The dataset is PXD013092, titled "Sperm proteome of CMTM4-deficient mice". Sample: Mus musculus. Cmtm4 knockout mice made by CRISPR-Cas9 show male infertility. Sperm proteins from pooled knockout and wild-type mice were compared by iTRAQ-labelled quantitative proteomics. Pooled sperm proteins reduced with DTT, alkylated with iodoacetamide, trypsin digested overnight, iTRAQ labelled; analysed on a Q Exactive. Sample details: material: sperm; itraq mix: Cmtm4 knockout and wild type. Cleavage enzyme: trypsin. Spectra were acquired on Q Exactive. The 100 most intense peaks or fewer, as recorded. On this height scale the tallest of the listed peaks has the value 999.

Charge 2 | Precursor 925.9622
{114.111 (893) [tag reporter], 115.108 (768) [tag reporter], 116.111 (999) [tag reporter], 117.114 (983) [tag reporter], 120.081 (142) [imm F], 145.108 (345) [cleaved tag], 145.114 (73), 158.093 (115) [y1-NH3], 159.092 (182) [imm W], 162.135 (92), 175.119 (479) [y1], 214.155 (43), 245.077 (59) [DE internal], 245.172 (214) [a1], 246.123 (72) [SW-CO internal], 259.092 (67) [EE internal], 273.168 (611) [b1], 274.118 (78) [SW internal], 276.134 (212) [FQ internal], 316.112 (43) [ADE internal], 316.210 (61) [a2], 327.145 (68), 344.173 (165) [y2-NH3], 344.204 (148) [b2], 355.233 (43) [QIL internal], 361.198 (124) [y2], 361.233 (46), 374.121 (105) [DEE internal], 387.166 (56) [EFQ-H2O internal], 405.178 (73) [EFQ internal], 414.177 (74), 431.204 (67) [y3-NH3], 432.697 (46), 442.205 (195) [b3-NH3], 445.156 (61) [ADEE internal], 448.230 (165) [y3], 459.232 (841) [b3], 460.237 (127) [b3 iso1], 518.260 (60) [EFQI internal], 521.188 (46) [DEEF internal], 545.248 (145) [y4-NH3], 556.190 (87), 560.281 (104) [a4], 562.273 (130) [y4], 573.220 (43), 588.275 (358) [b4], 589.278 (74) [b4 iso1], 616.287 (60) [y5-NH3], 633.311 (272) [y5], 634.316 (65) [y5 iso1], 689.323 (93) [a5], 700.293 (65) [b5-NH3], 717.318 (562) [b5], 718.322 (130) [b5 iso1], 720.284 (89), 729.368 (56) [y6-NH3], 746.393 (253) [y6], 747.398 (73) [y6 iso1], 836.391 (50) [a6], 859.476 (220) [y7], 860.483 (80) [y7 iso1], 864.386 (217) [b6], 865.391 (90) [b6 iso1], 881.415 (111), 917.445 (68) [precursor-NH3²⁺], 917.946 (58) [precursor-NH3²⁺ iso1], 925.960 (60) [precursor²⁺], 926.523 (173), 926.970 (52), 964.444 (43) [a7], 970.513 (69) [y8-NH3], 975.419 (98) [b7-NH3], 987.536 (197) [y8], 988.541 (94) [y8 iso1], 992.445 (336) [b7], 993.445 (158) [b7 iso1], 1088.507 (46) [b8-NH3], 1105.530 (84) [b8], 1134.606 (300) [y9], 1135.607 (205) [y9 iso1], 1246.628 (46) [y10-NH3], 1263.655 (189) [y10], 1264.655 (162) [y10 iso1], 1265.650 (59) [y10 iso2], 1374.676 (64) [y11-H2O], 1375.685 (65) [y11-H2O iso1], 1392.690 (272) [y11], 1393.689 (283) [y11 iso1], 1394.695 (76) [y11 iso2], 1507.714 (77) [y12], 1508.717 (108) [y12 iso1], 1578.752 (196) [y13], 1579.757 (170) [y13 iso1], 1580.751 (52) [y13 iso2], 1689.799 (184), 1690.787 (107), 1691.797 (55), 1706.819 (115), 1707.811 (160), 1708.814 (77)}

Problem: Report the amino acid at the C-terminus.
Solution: R (arginine).

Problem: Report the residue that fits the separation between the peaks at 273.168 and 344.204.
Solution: Peak-to-peak difference 71.036; matches alanine (A), residue mass 71.037.

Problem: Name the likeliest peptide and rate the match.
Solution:
- [iTRAQ4plex]-QADEEFQILANSWR | near certain, 99%

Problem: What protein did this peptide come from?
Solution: Dolichyl-diphosphooligosaccharide--protein glycosyltransferase subunit MAGT1 (Magt1, Q9CQY5), residues 92 to 105.